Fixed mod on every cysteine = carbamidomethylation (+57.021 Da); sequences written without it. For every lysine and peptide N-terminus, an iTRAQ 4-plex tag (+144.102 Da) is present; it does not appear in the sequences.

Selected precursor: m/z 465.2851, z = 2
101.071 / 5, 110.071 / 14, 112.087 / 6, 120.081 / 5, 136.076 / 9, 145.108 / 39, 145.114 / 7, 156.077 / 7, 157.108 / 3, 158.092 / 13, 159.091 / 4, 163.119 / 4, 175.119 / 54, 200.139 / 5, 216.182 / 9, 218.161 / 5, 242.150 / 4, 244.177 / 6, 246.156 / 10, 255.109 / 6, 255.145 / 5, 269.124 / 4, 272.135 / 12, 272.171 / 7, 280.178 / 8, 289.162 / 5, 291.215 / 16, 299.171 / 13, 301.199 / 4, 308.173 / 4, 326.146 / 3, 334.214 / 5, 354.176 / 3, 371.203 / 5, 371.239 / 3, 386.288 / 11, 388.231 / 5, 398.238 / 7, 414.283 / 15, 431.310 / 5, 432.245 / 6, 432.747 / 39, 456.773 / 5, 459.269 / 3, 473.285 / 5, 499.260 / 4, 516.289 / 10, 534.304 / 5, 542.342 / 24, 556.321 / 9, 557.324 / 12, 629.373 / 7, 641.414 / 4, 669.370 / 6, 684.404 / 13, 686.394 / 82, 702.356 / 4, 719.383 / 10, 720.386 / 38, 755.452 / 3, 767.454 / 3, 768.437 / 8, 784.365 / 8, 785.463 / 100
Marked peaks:
| m/z | ion |
|---|---|
| 175.119 | y1 +R |
| 289.162 | y2 +N |
| 388.231 | y3 +V |
| 516.289 | y4 +Q |
| 629.373 | y5 +L |
| 686.394 | y6 +G |
| 244.177 | b1 +V |
| 301.199 | b2 +G |
| 414.283 | b3 +L |
| 542.342 | b4 +Q |
| 641.414 | b5 +V |
| 755.452 | b6 +N |
| 157.108 | y1-H2O |
| 158.092 | y1-NH3 |
| 272.135 | y2-NH3 |
| 371.203 | y3-NH3 |
| 499.260 | y4-NH3 |
| 669.370 | y6-NH3 |
| 216.182 | a1 |
| 386.288 | a3 |
| 456.773 | parent-NH3^2 |
| 299.171 | int. GLQ |
| 398.238 | int. GLQV |
| 101.071 | imm(Q) |
| 112.087 | imm(R-NH3) |
| 145.108 | tag ion |
Best match: VGLQVNR
Conf.: confident, 99%
Runners-up: none found
Mods: only the fixed ones
Chemical formula: C37[13C]3H72N13[15N]O11
Precursor mass error: -2.1 ppm
Intensity explained: 47%
Cleavages seen: 6 of 6
Species: Mus musculus
Residues whose order the peaks leave open: none

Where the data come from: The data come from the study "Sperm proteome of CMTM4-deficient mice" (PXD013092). Sample from Mus musculus. Sample conditions: material: sperm; itraq mix: Cmtm4 knockout and wild type. Peptides were produced with trypsin as the protease. Run on Q Exactive.